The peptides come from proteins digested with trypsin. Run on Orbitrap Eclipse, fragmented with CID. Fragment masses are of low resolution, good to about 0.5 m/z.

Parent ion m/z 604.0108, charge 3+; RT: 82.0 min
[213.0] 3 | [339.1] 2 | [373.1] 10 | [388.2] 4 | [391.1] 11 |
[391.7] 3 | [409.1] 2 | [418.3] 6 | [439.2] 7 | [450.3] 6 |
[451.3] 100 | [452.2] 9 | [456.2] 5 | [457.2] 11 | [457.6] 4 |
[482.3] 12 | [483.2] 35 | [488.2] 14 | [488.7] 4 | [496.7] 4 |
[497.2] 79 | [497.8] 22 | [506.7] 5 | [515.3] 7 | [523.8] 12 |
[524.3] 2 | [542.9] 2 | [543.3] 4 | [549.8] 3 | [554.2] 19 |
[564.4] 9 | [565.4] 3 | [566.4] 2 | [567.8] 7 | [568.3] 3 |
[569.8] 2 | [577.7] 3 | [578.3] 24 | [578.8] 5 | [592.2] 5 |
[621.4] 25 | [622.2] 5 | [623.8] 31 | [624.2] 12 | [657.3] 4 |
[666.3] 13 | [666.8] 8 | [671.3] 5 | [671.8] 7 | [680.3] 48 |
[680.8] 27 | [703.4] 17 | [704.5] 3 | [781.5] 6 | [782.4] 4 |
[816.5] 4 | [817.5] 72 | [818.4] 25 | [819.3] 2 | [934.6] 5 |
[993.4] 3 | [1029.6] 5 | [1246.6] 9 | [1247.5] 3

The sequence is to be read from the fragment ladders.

Converting the precursor at m/z 604.0108 (3+) to neutral mass gives 1809.011 Da.

y ions: C-terminus first, starting mass water plus a proton (19.018):
y1 451.3: +432.3 = K(+304.21)
y2 564.4: +113.1 = L/I
y3 621.4: +57.0 = G
y4 781.5: +160.1 = C(+57.02)
y6 993.4: +211.9 = possibly D + P, or L/I + V (order not shown)
The whole peptide (MH+) lies 816.6 above the last y ion, matching an unread stretch

b ladder as read from the N-terminus, with a proton (1.007) as the base:
b1 418.3: +417.3 = L/I with the terminal +304.21
b3 703.4: +285.1 = possibly E + R, or V + W (order not shown)
b4 817.5: +114.1 = N
b6 1029.6: +212.1 = possibly D + P, or L/I + V (order not shown)
b8 1246.6: +217.0 = possibly C(+57.02) + G (order not shown)
MH+ - H2O - last b ion: 545.4 = possibly K(+304.21) + L/I (order not shown)

The steps fix [TMTpro]-L(285.1 Da)N(212.1 Da)C[Carbamidomethyl]GLK[TMTpro], where a mass stands for residues that they leave open. L = Leu or Ile.

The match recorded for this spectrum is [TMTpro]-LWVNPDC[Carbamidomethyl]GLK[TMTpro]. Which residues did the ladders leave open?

- WV: calculated 285.148, observed 285.1
- PD: calculated 212.080, observed 212.1
The peptide's calculated mass is 1809.010 Da.

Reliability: 0.99
Peak labels: 451.3 = y_1, 497.2 = y_6^2, 817.5 = b_4, 680.3 = b_9^2, 623.8 = b_8^2, 818.4 = b_4 13C, 621.4 = y_3, 554.2 = y_7^2, 703.4 = b_3, 488.2 = y_6-18^2, 391.1 = y_4^2, 452.2 = y_1 13C, 564.4 = y_2, 1246.6 = b_8, 515.3 = b_6^2, 781.5 = y_4, 418.3 = b_1, 1029.6 = b_6, 622.2 = y_3 13C, 671.3 = b_9-18^2, 782.4 = y_4 13C, 1247.5 = b_8 13C, 565.4 = y_2 13C, 993.4 = y_6, 704.5 = b_3 13C